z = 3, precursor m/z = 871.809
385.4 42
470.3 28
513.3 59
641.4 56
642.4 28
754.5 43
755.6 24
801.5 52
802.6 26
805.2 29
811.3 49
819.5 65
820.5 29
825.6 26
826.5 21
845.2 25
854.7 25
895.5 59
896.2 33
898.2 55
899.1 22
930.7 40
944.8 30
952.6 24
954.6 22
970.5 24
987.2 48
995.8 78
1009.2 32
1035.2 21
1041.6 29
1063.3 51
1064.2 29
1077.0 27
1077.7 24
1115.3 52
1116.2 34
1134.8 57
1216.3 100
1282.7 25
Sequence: VLYIGSSVPLETTEGLEAIQQPLR - probable
Mods: none
Formula: C117H193N29O38
Calculated monoisotopic mass: 2612.4061 Da
Share of listed intensity explained: 47%
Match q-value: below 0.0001
Residues whose order the peaks leave open: V1-I4, G5-V8, P9-L16, P22-R24
Interpreted peaks:
385.4 42 y3
470.3 28 ?
513.3 59 y4
641.4 56 y5
642.4 28 y5 isotope
754.5 43 y6
755.6 24 y6 isotope
801.5 52 b8-H2O
802.6 26 b8-H2O isotope
805.2 29 ?
811.3 49 ?
819.5 65 b8
820.5 29 b8 isotope
825.6 26 y7
826.5 21 ?
845.2 25 ?
854.7 25 ?
895.5 59 ?
896.2 33 ?
898.2 55 y16^2+
899.1 22 ?
930.7 40 b18^2+
944.8 30 ?
952.6 24 ?
954.6 22 y8
970.5 24 ?
987.2 48 b19^2+
995.8 78 ?
1009.2 32 ?
1035.2 21 ?
1041.6 29 ?
1063.3 51 y20^2+
1064.2 29 ?
1077.0 27 ?
1077.7 24 ?
1115.3 52 b21^2+
1116.2 34 ?
1134.8 57 ?
1216.3 100 ?
1282.7 25 ?

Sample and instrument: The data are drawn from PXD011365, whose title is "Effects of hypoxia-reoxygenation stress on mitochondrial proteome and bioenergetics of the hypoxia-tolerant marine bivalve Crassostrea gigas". Taxon: Magallana gigas. Experimental condition: material: gill mitochondria; extract: phosphoprotein-enriched mitochondrial proteins. Proteins were digested with trypsin. Fragment m/z values are accurate only to about 0.5.